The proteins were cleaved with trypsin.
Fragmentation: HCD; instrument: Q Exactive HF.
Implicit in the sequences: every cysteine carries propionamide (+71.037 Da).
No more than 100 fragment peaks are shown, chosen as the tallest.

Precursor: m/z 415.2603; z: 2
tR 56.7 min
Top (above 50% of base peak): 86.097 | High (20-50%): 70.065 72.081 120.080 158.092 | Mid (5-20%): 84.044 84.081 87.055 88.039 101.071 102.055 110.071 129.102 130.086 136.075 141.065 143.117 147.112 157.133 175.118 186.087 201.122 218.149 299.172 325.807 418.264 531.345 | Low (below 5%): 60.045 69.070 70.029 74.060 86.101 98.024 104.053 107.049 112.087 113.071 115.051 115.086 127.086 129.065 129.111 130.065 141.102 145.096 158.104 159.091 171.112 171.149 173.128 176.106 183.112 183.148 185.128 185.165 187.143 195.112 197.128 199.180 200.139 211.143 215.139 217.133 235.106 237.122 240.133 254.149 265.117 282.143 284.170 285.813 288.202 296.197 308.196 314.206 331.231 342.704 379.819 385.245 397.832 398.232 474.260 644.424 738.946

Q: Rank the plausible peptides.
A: NALLSLAK (near certain)

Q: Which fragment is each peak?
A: 147.112 y1, 218.149 y2, 331.231 y3, 418.264 y4, 531.345 y5, 644.424 y6, 186.087 b2, 299.172 b3, 129.102 y1-H2O, 130.086 y1-NH3, 200.139 y2-H2O, 201.122 y2-NH3, 314.206 y3-NH3, 282.143 b3-NH3, 87.055 a1, 158.092 a2, 157.133 internal AL-CO, 185.128 internal AL, 385.245 internal ALLS, 60.045 imm(S), 84.081 imm(K-NH3), 86.097 imm(L/I)

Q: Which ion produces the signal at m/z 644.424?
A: The peak at m/z 644.424 comes from y6, that is, the last 6 residues (LLSLAK), charge 1+.

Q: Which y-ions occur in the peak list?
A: y1, y2, y3, y4, y5 and y6.

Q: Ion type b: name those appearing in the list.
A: b2 and b3.

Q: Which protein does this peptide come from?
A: Annexin A1 (ANXA1, P04083), residues 178 to 185.